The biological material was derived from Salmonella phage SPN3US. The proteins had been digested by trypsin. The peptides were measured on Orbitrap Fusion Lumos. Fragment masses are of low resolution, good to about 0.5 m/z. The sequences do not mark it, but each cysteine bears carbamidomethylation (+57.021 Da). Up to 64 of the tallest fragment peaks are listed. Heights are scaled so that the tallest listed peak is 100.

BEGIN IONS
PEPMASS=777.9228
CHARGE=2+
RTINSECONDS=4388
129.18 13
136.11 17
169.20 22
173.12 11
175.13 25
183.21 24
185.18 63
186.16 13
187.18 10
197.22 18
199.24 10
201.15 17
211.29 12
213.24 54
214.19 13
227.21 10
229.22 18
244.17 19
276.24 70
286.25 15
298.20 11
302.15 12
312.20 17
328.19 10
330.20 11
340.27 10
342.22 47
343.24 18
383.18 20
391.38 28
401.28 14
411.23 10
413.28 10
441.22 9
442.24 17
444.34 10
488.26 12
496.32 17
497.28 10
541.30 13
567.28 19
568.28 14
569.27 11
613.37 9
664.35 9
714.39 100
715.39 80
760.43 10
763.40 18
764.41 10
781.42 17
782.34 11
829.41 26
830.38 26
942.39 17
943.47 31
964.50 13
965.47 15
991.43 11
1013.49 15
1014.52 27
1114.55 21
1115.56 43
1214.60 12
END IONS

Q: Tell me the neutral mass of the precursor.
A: Neutral mass: 1553.831 Da; formula: (m/z − 1.00728) × 2.

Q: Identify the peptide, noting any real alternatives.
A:
1) LVEVTAIDPEAIER (confidence 99%)

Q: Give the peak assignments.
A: 175.13: y1; 185.18: a2; 213.24: b2; 342.22: b3; 413.28: a4; 441.22: b4; 488.26: y4; 613.37: b6; 714.39: y6; 829.41: y7; 942.39: y8; 1013.49: y9; 1114.55: y10

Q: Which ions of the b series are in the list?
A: b2, b3, b4 and b6.

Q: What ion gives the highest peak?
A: That peak, m/z 714.39, is y6: the last 6 residues (PEAIER), charge 1+.